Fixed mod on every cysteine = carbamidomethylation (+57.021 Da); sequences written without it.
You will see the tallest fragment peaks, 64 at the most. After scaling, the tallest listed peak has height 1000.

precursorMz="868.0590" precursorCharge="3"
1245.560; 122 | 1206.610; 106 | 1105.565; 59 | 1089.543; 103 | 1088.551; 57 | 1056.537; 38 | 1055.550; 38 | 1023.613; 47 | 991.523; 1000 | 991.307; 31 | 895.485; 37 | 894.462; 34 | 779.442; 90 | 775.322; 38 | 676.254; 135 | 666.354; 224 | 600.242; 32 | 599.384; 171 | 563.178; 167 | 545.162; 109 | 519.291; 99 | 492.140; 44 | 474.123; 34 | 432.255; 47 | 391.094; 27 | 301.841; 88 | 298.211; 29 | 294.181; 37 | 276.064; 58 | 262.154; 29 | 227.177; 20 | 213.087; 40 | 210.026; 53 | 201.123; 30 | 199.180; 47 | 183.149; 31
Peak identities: y(2) +SR (262.154), y(4) +GL (432.255), y(5) +S (519.291), y(6) +F (666.354), y(7) +I (779.442), y(8) +D (894.462), y(9) +P (991.523), y(10) +N (1105.565), y(11) +T (1206.610), b(2) +DC (276.064), b(3) +D (391.094), b(4) +T (492.140), b(5) +A (563.178), b(6) +I (676.254), b(7) +V (775.322), y(10)-NH3 (1088.551), b(4)-H2O (474.123), b(5)-H2O (545.162), int(LS) (201.123), int(PD) (213.087)
Sequences that fit:
- DCDTAIVGGLSCM[Oxidation]TNPDIFSGLSR	0.99
Elemental formula: C106H172N30O40S3
Intensity explained: 72%
Backbone bonds with an ion: 15 of 23
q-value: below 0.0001
Measured neutral mass: 2601.155 Da

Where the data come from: organism=Sordaria macrospora. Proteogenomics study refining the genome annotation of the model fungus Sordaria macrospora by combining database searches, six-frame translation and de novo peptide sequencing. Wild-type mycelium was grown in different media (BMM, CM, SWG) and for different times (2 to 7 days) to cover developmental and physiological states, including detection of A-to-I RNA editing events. Experimental condition: strain: R19027 (wild type); genotype: wild type; genome: PRJNA391581; material: mycelium; time: 7 days; medium: BMM liquid medium; method: trypsin digestion, pH 8. Digestion of the proteins employed trypsin.